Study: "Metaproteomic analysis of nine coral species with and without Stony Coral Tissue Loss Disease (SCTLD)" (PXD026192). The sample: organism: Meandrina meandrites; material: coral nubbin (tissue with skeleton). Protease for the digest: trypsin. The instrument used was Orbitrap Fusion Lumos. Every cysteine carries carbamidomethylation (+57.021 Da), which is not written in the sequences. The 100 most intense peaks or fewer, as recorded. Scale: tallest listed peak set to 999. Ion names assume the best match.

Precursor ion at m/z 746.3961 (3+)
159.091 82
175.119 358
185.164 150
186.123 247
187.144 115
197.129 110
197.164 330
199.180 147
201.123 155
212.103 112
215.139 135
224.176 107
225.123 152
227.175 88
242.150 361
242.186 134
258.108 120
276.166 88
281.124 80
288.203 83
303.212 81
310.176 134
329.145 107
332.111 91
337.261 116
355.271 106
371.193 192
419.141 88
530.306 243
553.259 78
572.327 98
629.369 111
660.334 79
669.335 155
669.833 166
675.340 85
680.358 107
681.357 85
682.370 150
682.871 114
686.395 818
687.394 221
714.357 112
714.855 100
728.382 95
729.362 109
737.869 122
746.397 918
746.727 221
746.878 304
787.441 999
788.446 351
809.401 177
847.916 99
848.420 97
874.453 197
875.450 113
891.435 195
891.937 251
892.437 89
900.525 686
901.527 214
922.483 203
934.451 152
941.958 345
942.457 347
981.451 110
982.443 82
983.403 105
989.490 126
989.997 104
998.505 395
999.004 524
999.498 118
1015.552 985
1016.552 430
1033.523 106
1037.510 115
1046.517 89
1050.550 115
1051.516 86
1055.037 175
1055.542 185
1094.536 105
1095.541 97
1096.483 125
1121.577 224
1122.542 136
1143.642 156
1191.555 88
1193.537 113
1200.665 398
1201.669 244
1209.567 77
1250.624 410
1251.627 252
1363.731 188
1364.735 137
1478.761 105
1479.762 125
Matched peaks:
  175.119 y1+
  186.123 GK internal
  187.144 LT-CO internal
  197.129 LT-H2O internal
  199.180 LL-CO internal
  215.139 LT internal
  224.176 b2-H2O+
  227.175 LL internal
  242.186 b2+
  288.203 y2+
  332.111 SED internal
  337.261 b3-H2O+
  355.271 b3+
  419.141 SSED internal
  530.306 y4+
  572.327 y10++
  629.369 y5+
  660.334 b12-H2O++
  669.335 b12++
  669.833 b12++ M+1
  682.370 y12++
  682.871 y12++ M+1
  686.395 y6+
  687.394 y6+ M+1
  746.397 prec+++
  746.727 prec+++ M+1
  787.441 y7+
  788.446 y7+ M+1
  847.916 y15++
  848.420 y15++ M+1
  874.453 b8+
  875.450 b8+ M+1
  891.435 y16++
  891.937 y16++ M+1
  892.437 y16++ M+2
  900.525 y8+
  901.527 y8+ M+1
  941.958 y17++
  942.457 y17++ M+1
  989.490 y18-H2O++
  989.997 y18-H2O++ M+1
  998.505 y18++
  999.004 y18++ M+1
  999.498 y18++ M+2
  1015.552 y9+
  1016.552 y9+ M+1
  1037.510 b9+
  1046.517 y19-NH3++
  1055.037 y19++
  1055.542 y19++ M+1
  1094.536 b10+
  1095.541 b10+ M+1
  1143.642 y10+
  1200.665 y11+
  1201.669 y11+ M+1
  1363.731 y12+
  1364.735 y12+ M+1
  1478.761 y13+
  1479.762 y13+ M+1
Match: KLLTSSEDYGKDLTGVQNLR
Est. probability: 0.99
Modified residues: none; Chemical formula: C96H161N27O34; Calculated monoisotopic mass: 2236.1699 Da; Precursor error: -1.5 ppm; Share of listed intensity explained: 70%; Bond coverage: 17 of 19; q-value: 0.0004; Observed mass: 2236.166 Da; Residues whose order the peaks leave open: S6-E7, Q17-N18